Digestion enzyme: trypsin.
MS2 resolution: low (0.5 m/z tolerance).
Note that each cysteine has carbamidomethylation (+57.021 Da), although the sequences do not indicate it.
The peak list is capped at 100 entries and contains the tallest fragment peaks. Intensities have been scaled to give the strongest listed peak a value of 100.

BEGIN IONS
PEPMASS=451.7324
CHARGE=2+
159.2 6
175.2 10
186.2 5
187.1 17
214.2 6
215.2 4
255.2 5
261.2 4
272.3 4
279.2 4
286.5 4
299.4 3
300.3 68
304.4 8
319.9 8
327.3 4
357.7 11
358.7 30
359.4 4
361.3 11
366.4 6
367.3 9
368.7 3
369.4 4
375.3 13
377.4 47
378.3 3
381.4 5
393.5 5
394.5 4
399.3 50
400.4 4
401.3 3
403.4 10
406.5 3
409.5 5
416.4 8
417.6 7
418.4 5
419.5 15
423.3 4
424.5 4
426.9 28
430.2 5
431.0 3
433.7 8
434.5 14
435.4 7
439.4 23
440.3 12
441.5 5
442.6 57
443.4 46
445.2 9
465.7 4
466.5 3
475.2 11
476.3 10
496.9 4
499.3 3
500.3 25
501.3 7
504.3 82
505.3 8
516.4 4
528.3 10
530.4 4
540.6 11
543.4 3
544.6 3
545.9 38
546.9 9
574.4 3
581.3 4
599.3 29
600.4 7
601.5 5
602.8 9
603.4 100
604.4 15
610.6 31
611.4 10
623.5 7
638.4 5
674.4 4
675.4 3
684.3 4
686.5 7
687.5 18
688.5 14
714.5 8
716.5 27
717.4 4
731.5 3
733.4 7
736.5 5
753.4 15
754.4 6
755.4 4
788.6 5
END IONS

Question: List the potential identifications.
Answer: DALVEAER
Estimated confidence: secure, 99%

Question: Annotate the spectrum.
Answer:
* 603.4 = y5
* 504.3 = y4
* 300.3 = b3
* 442.6 = precursor-H2O++
* 399.3 = b4
* 599.3 = b6
* 716.5 = y6
* 500.3 = a5
* 187.1 = b2
* 604.4 = y5 13C
* 375.3 = y3
* 175.2 = y1
* 528.3 = b5
* 505.3 = y4 13C
* 304.4 = y2
* 600.4 = b6 13C
* 159.2 = a2
* 272.3 = a3
* 717.4 = y6 13C
* 400.4 = b4 13C

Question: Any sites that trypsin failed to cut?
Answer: There are none.